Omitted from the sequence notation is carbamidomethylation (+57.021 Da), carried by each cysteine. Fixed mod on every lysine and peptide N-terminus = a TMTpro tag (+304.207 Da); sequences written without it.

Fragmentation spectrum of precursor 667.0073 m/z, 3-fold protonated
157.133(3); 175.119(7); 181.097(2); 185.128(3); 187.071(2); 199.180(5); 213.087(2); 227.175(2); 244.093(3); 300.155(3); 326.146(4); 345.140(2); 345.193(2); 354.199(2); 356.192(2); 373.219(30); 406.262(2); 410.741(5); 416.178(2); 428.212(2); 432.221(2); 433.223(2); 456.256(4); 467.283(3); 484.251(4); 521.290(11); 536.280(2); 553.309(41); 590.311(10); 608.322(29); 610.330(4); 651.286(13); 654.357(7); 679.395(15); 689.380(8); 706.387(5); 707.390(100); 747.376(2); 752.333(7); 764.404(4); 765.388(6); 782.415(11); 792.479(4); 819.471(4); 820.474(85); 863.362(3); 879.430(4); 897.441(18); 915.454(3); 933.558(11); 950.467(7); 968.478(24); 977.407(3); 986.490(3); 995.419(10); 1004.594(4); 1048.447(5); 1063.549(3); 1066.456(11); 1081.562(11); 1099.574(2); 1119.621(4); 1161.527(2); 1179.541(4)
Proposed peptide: TDSVIIADQTPT[+79.9663]PTR (confidence 0.99)
Modifications: phosphorylation on T12
Elemental formula: C76[13C]7H141N20[15N]2O32P
Monoisotopic mass: 1997.9995 Da
Precursor error: +0.3 ppm
Cleavages seen: 12 of 14
From protein: Cyclic AMP-dependent transcription factor ATF-7 (ATF7, P17544)
Order taken from the database: P11-T12, P13-T14
Assignments: 175.119 (y1+), 373.219 (y3+), 651.286 (y5+), 326.146 (y5++), 752.333 (y6+), 995.419 (y8+), 1066.456 (y9+), 1179.541 (y10+), 406.262 (b1+), 521.290 (b2+), 608.322 (b3+), 707.390 (b4+), 820.474 (b5+), 933.558 (b6+), 1004.594 (b7+), 1119.621 (b8+), 356.192 (y3-NH3+), 456.256 (y4-H3PO4+), 553.309 (y5-H3PO4+), 654.357 (y6-H3PO4+), 782.415 (y7-H3PO4+), 863.362 (y7-NH3+), 897.441 (y8-H3PO4+), 977.407 (y8-H2O+), 968.478 (y9-H3PO4+), 1048.447 (y9-H2O+), 1081.562 (y10-H3PO4+), 1161.527 (y10-H2O+), 590.311 (b3-H2O+), 689.380 (b4-H2O+), 679.395 (a4+), 792.479 (a5+), 157.133 (internal IA-CO), 185.128 (internal IA), 187.071 (internal AD), 199.180 (internal II-CO), 227.175 (internal II), 244.093 (internal DQ), 300.155 (internal IAD), 345.140 (internal DQT), 416.178 (internal ADQT), 428.212 (internal IADQ)

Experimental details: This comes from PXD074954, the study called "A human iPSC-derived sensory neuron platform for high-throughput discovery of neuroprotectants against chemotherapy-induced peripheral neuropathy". The origin of the sample is Homo sapiens. Digested with trypsin. Spectra were acquired by HCD fragmentation; the instrument was Orbitrap Ascend.